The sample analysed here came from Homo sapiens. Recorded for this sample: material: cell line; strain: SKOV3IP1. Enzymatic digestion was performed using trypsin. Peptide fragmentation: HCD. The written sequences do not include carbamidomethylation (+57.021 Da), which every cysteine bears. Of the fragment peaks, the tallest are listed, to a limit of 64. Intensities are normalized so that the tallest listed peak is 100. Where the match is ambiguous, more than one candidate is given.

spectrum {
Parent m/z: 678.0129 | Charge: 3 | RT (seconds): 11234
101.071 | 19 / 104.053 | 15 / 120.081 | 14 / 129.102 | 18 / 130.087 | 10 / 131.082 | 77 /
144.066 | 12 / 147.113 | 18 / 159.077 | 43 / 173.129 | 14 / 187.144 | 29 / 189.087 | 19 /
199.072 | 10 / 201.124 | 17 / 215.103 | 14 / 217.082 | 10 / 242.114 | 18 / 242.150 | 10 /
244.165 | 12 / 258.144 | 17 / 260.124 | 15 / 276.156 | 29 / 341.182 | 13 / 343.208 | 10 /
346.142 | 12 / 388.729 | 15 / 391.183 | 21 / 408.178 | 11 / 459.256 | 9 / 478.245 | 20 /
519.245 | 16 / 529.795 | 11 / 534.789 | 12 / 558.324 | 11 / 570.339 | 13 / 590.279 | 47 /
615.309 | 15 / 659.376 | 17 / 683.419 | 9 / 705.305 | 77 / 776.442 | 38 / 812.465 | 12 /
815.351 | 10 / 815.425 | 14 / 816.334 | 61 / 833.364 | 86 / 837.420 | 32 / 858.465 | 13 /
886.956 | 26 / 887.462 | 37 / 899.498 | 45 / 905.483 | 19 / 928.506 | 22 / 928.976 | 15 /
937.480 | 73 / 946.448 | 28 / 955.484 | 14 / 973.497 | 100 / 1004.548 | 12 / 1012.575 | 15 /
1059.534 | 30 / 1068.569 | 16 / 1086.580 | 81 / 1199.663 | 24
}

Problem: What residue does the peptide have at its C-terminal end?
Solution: K, that is, lysine.

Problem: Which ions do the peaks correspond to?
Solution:
ion	m/z
y1	147.113
y2	276.156
y3	391.183
y4	519.245
y5	590.279
y6	705.305
y7	833.364
y8	946.448
y9	1059.534
y14++	837.420
y15++	886.956
y16++	937.480
b2	159.077
b3	260.124
b8	858.465
b9	973.497
b10	1086.580
b11	1199.663
y1-H2O	129.102
y1-NH3	130.087
y2-H2O	258.144
y7-H2O	815.351
y7-NH3	816.334
y7-H2O++	408.178
b3-H2O	242.114
b4-H2O	341.182
b9-H2O	955.484
b9-H2O++	478.245
b10-H2O	1068.569
b10-H2O++	534.789
a2	131.082
internal TV-CO	173.129
internal TV	201.124
internal LQ	242.150
Imm-Q	101.071
y15++ 13C	887.462

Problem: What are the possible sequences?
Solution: SATVTRLEDLLQDAQDEK (prob. 0.99)

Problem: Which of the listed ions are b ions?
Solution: b2, b3, b8, b9, b10 and b11.

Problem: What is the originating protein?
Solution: Plectin (PLEC, Q15149), residues 891 to 908.